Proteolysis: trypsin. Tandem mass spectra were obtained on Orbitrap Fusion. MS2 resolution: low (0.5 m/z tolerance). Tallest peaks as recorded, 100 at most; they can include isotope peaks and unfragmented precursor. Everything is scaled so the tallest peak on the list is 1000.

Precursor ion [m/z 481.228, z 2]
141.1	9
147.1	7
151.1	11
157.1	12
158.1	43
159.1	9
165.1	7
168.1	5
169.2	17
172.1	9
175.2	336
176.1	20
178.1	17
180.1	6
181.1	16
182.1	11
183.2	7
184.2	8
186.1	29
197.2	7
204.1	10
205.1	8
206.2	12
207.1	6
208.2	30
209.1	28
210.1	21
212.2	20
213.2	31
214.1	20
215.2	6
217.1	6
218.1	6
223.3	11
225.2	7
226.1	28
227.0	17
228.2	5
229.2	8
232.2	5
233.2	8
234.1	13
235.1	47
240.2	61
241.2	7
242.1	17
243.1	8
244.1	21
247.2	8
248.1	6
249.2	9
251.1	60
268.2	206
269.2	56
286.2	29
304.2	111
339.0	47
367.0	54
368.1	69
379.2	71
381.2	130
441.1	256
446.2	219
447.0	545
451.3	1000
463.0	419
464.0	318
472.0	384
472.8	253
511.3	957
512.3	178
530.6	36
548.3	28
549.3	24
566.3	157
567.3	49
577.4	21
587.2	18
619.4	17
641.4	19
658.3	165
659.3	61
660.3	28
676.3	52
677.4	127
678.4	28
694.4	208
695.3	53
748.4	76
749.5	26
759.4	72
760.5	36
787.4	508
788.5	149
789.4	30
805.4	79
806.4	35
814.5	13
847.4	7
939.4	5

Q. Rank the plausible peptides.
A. [Gln->pyro-Glu]-QRQDFER
Posterior probability: 0.99
Competing matches: nothing close

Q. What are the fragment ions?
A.
158.1 → y1-NH3
175.2 → y1
240.2 → a2
251.1 → b2-NH3
268.2 → b2
286.2 → y2-H2O
304.2 → y2
379.2 → b3-NH3
451.3 → y3
472.0 → parent-H2O²⁺
511.3 → b4
512.3 → b4 isotope
548.3 → y4-H2O
566.3 → y4
567.3 → y4 isotope
658.3 → b5
659.3 → b5 isotope
676.3 → y5-H2O
677.4 → y5-NH3
678.4 → y5-NH3 isotope
694.4 → y5
695.3 → y5 isotope
759.4 → a6
787.4 → b6
788.5 → b6 isotope

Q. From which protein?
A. Transcription regulatory protein SNF6 (SNF6, P18888), residues 76 to 82.

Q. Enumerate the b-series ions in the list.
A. b2, b4, b5 and b6.